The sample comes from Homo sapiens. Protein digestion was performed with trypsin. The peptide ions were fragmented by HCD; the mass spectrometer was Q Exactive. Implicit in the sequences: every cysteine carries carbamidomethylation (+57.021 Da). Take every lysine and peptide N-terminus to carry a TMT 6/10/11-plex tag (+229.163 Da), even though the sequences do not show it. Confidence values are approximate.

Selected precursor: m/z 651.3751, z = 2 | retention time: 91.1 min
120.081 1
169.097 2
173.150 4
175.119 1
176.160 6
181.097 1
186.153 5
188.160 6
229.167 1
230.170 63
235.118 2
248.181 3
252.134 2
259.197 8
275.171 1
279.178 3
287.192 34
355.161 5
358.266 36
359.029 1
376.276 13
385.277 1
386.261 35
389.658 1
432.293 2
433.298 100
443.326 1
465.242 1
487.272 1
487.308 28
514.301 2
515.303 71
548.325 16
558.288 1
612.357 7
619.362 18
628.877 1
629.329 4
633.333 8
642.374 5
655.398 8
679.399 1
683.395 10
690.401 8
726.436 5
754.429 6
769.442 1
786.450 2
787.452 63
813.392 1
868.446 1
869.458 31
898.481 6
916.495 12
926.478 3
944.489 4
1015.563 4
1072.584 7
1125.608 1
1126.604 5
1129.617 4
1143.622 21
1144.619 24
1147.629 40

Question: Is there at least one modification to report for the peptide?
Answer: Negative.

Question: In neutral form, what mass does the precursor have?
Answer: By the relation M = (m/z − 1.00728) × 2, M is 1300.736 Da.

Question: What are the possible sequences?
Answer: GVEPAADGK
Match probability: 0.99

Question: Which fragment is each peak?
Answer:
int(PA): 169.10
intact tag: 230.17
a1: 259.20
b1: 287.19
int(PAAD): 355.16
a2: 358.27
y1: 376.28
b2: 386.26
y2: 433.30
a3: 487.31
b3: 515.30
y3: 548.33
b4: 612.36
y4: 619.36
precursor-H2O++: 642.37
a5: 655.40
b5: 683.40
y5: 690.40
a6: 726.44
b6: 754.43
y6-H2O: 769.44
y6: 787.45
b7: 869.46
y7-H2O: 898.48
y7: 916.50
b8: 926.48
y8: 1015.56